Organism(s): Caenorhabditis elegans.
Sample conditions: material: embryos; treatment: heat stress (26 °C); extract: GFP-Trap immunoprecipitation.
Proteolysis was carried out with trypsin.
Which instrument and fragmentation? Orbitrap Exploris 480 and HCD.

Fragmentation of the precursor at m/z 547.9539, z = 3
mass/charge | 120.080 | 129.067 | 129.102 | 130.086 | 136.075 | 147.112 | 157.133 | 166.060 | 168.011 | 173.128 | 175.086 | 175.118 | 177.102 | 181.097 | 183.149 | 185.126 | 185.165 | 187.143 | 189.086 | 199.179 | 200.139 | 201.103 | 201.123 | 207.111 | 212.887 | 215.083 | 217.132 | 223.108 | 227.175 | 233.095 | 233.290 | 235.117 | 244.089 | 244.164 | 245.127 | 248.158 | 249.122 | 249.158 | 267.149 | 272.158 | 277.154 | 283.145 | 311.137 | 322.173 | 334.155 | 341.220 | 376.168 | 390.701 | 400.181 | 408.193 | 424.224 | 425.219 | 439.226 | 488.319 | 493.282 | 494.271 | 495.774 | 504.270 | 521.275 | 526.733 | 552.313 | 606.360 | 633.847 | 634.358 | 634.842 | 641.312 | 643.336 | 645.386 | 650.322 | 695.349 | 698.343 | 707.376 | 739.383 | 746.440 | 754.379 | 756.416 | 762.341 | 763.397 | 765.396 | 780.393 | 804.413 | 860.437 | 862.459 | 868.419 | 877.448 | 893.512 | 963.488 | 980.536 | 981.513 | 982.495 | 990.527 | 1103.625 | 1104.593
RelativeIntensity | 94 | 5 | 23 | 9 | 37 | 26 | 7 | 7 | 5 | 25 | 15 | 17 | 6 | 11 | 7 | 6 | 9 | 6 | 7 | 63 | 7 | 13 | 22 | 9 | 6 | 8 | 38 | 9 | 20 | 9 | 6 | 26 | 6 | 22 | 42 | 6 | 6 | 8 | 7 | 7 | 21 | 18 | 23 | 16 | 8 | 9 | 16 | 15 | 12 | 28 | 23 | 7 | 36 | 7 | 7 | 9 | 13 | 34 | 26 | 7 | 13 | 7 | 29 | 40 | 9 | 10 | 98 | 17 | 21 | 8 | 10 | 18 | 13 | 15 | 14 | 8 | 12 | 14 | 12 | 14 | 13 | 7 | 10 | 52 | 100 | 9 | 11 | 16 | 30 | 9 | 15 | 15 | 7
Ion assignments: 120.080: F immonium, 129.102: y_1-18, 130.086: y_1-17, 136.075: Y immonium, 147.112: y_1, 189.086: internal ST, 199.179: internal LL-28, 201.103: a_2, 217.132: internal PF-28, 227.175: internal LL, 235.117: internal PH, 244.164: y_2, 245.127: internal PF, 249.158: internal YL-28, 277.154: internal YL, 283.145: internal FY-28, 311.137: internal FY, 322.173: y_6^2+, 376.168: b_3, 390.701: y_7^2+, 400.181: internal PSTN, 408.193: internal PFY, 424.224: internal FYL, 439.226: y_8^2+, 495.774: y_9^2+, 504.270: y_13^3+, 521.275: internal PFYL, 552.313: y_10^2+, 633.847: y_11^2+, 634.358: internal PFYLL, 643.336: y_6, 707.376: y_12^2+, 765.396: b_6, 780.393: y_7, 860.437: y_8-17, 862.459: b_7, 877.448: y_8, 981.513: b_8-18, 990.527: y_9, 1103.625: y_10
Candidates: {"MPFYLLPHPSTNPK": 0.99}
Mods: none | Formula: C78H116N18O19S | Precursor error: +0.8 ppm | Intensity explained: 66% | Bond coverage: 10 of 13 | Protein match: WD repeat-containing protein 48 homolog (wdr-48, Q20059) | Protein positions: 586-599 | Taxon: Caenorhabditis elegans | Measured neutral mass: 1640.840 Da | Order taken from the database: P9-N12